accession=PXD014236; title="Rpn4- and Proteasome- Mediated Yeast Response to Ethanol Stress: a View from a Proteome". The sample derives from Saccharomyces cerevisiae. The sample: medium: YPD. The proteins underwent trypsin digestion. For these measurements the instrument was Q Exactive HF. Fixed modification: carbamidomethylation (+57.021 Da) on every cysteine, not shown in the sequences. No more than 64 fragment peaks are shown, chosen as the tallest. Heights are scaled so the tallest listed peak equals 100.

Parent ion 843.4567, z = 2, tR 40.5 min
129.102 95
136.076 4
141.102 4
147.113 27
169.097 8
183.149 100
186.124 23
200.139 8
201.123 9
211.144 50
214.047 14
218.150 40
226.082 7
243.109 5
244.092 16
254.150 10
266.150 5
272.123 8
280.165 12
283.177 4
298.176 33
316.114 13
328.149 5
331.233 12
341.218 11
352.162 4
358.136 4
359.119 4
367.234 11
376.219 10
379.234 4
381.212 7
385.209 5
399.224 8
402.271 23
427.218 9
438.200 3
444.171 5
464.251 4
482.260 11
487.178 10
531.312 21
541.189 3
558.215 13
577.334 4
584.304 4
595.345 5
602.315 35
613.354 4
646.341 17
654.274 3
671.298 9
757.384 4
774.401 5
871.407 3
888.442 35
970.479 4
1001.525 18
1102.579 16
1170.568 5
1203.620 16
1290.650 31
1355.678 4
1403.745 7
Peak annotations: 147.113 [y1 +K]; 218.150 [y2 +A]; 331.233 [y3 +I]; 402.271 [y4 +A]; 531.312 [y5 +E]; 646.341 [y6 +D]; 774.401 [y7 +Q]; 888.442 [y8 +N]; 1001.525 [y9 +L]; 1102.579 [y10 +T]; 1203.620 [y11 +T]; 602.315 [y11^2+]; 1290.650 [y12 +S]; 1403.745 [y13 +L]; 186.124 [b2 +GK]; 283.177 [b3 +P]; 1355.678 [b13]; 129.102 [y1-H2O]; 200.139 [y2-H2O]; 201.123 [y2-NH3]; 169.097 [b2-NH3]; 266.150 [b3-NH3]; 379.234 [b4-NH3]; 183.149 [internal PL-CO]; 211.144 [internal PL]; 243.109 [internal NQ]; 244.092 [internal QD]; 280.165 [internal PLS-H2O]; 298.176 [internal PLS]; 316.114 [internal DEA]; 358.136 [internal NQD]; 385.209 [internal EAIA]; 399.224 [internal PLST]; 444.171 [internal QDEA]; 487.178 [internal NQDE]; 613.354 [internal PLSTTL]
Peptide candidates:
- GKPLSTTLNQDEAIAK	firm
Mods: none
Molecular formula: C72H124N20O26
Backbone bonds with an ion: 14 of 15
Protein match: Heat shock protein homolog SSE1 (SSE1, P32589)
Protein positions: 359-374
Species: Saccharomyces cerevisiae
Termini: one end was not made by the enzyme
Stretches of unproven order: G1-K2